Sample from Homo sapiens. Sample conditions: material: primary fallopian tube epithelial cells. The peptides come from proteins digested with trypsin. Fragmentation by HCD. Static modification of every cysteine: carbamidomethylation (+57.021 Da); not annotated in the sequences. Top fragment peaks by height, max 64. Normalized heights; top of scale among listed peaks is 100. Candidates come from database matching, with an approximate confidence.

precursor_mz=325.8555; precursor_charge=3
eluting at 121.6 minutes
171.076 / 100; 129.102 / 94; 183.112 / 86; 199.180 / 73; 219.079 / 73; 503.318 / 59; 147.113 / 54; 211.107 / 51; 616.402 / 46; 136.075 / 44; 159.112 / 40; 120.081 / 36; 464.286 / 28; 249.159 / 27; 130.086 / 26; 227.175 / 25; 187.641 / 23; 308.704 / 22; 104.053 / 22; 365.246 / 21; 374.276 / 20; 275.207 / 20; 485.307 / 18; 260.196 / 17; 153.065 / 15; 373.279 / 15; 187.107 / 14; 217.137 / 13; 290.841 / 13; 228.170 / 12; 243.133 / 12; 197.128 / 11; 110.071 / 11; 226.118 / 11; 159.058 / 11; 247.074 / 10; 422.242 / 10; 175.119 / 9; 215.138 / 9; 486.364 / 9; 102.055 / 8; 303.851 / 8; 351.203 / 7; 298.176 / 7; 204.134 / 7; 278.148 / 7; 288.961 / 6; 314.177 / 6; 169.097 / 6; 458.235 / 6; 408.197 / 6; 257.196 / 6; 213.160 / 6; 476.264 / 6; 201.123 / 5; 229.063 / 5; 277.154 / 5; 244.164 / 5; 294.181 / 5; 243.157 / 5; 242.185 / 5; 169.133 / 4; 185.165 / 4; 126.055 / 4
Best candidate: DMLLEVKK, probability 99%
Modified residues: none
Elemental formula: C43H78N10O13S
Backbone bonds with an ion: 6 of 7
Protein: Hexokinase-1 (HK1, P19367)
Protein's organism: Homo sapiens
Stretches of unproven order: D1-M2
Peak identities:
- y1+, 147.113
- y2+, 275.207
- y3+, 374.276
- y3++, 187.641
- y4+, 503.318
- y5+, 616.402
- y5++, 308.704
- y6++, 365.246
- b2+, 247.074
- y1-H2O+, 129.102
- y1-NH3+, 130.086
- y2-H2O+, 257.196
- y4-H2O+, 485.307
- y4-H2O++, 243.157
- b2-H2O+, 229.063
- a2+, 219.079
- Imm-E, 102.055
- Imm-M, 104.053